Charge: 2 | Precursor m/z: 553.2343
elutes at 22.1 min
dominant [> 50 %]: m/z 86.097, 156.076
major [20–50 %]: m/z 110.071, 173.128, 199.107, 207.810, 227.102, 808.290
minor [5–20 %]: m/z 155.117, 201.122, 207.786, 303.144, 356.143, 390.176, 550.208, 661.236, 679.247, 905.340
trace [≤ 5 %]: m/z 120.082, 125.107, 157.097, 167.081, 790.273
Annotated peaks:
  156.076 y1
  86.097 imm. L/I
  110.071 imm. H
  173.128 a2
  199.107 int(PE-CO)
  227.102 int(PE)
  808.290 y6
  679.247 y5
  303.144 y2
  356.143 int(PEE)
  201.122 b2
  905.340 y7
  390.176 y3
  550.208 y4
  661.236 y5-H2O
  790.273 y6-H2O
  120.082 imm. F
Top candidate: LSPEEC[Carbamidomethyl]SFH (0.99)
Mods: carbamidomethylation on C6 | Formula: C47H68N12O17S | Cleavages seen: 7 of 8 | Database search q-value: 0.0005 | Protein match: Venom protein (A0A646QCB8) | Precursor neutral mass: 1104.454 Da | Residues the ladder does not order: L1-S2

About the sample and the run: Sample conditions: organism: Hemiscolopendra marginata; material: whole venom; extract: tryptic digest with spiked E. coli protein standards. enzyme=trypsin. The instrument used was Q Exactive HF.